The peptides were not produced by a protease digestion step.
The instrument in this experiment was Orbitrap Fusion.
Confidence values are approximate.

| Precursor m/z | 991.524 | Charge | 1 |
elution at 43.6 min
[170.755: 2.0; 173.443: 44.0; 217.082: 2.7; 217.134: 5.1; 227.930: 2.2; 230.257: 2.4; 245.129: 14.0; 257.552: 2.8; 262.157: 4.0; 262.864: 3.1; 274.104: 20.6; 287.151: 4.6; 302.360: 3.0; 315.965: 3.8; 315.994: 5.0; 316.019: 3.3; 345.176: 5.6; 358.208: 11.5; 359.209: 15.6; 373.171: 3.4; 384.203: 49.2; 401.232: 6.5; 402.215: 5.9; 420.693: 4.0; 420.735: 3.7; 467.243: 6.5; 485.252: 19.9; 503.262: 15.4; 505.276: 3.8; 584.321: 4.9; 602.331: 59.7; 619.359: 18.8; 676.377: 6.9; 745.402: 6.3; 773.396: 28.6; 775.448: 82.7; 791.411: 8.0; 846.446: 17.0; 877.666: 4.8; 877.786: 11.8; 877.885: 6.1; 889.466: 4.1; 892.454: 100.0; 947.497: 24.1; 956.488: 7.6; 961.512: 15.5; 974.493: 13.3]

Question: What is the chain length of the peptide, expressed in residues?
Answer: Length: 9 residues.

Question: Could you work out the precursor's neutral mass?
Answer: Computed: 990.517 Da. Method: (m/z − 1.00728) × 1.

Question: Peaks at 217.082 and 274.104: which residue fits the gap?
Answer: A gap of 57.022 fits glycine (G), residue mass 57.021.

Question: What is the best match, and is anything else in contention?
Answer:
1. SEGVPFRTV (0.98)

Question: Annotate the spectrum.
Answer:
775.448  y7
602.331  y5-NH3
773.396  b7
274.104  b3
619.359  y5
974.493  parent-NH3
401.232  int. PFR
745.402  a7
345.176  a4
505.276  y4-NH3
373.171  b4
217.082  b2